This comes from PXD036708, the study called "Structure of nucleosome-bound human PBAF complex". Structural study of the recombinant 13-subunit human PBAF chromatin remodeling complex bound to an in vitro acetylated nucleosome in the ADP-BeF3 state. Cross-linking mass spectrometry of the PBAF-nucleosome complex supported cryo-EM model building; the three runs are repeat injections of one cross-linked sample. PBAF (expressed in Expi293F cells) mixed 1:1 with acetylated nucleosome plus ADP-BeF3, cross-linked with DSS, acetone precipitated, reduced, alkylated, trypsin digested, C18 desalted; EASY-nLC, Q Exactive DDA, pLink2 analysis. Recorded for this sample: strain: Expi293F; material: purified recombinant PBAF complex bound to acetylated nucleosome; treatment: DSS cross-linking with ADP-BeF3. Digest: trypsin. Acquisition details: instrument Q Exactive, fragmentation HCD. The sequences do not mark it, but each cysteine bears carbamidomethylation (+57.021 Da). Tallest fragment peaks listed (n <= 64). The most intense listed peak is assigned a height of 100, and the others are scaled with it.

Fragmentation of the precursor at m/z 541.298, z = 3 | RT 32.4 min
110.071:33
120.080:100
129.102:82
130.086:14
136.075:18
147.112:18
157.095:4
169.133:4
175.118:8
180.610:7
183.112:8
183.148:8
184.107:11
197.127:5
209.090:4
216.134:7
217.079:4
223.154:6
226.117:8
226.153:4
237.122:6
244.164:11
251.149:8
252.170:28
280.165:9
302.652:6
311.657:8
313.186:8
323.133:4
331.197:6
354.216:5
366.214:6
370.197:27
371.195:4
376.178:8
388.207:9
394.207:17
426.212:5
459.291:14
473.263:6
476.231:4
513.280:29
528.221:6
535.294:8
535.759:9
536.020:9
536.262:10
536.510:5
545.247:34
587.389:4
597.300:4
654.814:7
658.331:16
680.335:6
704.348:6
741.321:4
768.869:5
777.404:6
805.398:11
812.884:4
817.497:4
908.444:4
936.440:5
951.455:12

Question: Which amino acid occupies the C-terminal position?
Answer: Lysine, symbol K.

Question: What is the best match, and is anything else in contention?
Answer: RLCDLFMVKPSKK
How sure: 99%

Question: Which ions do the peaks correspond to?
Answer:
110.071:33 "unassigned"
120.080:100 "F immonium"
129.102:82 "y1-H2O"
130.086:14 "y1-NH3"
136.075:18 "unassigned"
147.112:18 "y1"
157.095:4 "unassigned"
169.133:4 "unassigned"
175.118:8 "unassigned"
180.610:7 "unassigned"
183.112:8 "unassigned"
183.148:8 "unassigned"
184.107:11 "unassigned"
197.127:5 "unassigned"
209.090:4 "unassigned"
216.134:7 "unassigned"
217.079:4 "unassigned"
223.154:6 "unassigned"
226.117:8 "unassigned"
226.153:4 "unassigned"
237.122:6 "unassigned"
244.164:11 "unassigned"
251.149:8 "unassigned"
252.170:28 "unassigned"
280.165:9 "unassigned"
302.652:6 "unassigned"
311.657:8 "unassigned"
313.186:8 "internal KPS"
323.133:4 "unassigned"
331.197:6 "unassigned"
354.216:5 "unassigned"
366.214:6 "unassigned"
370.197:27 "unassigned"
371.195:4 "unassigned"
376.178:8 "unassigned"
388.207:9 "unassigned"
394.207:17 "unassigned"
426.212:5 "unassigned"
459.291:14 "y4"
473.263:6 "unassigned"
476.231:4 "unassigned"
513.280:29 "unassigned"
528.221:6 "b4-NH3"
535.294:8 "p-H2O 3+"
535.759:9 "unassigned"
536.020:9 "unassigned"
536.262:10 "unassigned"
536.510:5 "unassigned"
545.247:34 "b4"
587.389:4 "y5"
597.300:4 "unassigned"
654.814:7 "unassigned"
658.331:16 "b5"
680.335:6 "unassigned"
704.348:6 "unassigned"
741.321:4 "unassigned"
768.869:5 "unassigned"
777.404:6 "a6"
805.398:11 "b6"
812.884:4 "unassigned"
817.497:4 "y7"
908.444:4 "a7"
936.440:5 "b7"
951.455:12 "unassigned"

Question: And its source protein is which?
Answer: Protein polybromo-1 (PBRM1, Q86U86), residues 541 to 553.

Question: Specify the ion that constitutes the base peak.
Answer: The ion observed at m/z 120.080 is F immonium. It represents the immonium ion of phenylalanine.

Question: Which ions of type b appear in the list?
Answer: b4, b5, b6 and b7.